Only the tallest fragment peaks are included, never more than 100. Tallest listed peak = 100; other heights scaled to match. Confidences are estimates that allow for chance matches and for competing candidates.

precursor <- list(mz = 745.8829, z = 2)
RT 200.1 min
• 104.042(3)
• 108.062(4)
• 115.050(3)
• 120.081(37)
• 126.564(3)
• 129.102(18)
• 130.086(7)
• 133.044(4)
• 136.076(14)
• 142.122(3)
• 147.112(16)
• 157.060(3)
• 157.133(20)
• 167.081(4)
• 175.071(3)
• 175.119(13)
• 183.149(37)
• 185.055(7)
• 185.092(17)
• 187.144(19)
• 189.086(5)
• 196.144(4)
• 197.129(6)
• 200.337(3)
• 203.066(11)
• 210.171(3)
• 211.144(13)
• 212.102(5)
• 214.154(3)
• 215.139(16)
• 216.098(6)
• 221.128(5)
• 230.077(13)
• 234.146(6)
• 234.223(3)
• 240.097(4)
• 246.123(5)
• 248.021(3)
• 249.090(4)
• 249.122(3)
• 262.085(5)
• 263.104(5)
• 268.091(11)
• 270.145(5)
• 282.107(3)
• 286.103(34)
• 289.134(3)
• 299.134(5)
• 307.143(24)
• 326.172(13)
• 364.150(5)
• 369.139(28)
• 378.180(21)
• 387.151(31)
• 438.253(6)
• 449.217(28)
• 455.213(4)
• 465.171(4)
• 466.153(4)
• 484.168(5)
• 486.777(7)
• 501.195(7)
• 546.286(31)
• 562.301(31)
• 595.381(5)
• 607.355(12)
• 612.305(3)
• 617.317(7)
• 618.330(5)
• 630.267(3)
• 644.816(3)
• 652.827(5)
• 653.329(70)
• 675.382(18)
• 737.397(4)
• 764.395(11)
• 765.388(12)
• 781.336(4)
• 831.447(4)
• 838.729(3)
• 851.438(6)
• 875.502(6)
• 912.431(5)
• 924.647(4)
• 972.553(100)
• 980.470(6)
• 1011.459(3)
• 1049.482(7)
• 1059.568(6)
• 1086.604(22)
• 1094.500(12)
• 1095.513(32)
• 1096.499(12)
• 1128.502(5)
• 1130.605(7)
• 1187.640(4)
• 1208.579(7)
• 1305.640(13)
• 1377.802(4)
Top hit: DSTTNPSLILAAC[+57.0215]K (near certain, 99%)
Elemental formula: C62H107N17O23S
Mass error: +4.4 ppm
Matched intensity: 38%
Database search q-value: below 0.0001
Measured neutral mass: 1489.751 Da
Residues the ladder does not order: D1-S2, S7-L8
Interpreted peaks: 147.112 [y1]; 307.143 [y2]; 378.180 [y3]; 449.217 [y4]; 562.301 [y5]; 675.382 [y6]; 875.502 [y8]; 438.253 [y8(2+)]; 972.553 [y9]; 486.777 [y9(2+)]; 1086.604 [y10]; 1187.640 [y11]; 203.066 [b2]; 129.102 [y1-18]; 130.086 [y1-17]; 289.134 [y2-18]; 185.055 [b2-18]; 286.103 [b3-18]; 387.151 [b4-18]; 501.195 [b5-18]; 912.431 [b9-17]; 175.071 [a2]; 299.134 [internal-NPS]; 595.381 [internal-PSLILA]; 133.044 [Imm-C(cam)]

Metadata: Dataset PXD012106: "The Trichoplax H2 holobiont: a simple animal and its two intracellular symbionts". The sample analysed here came from Trichoplax sp. H2. Digested with trypsin. Mass spectrometer: Q Exactive. Fragmentation method: HCD.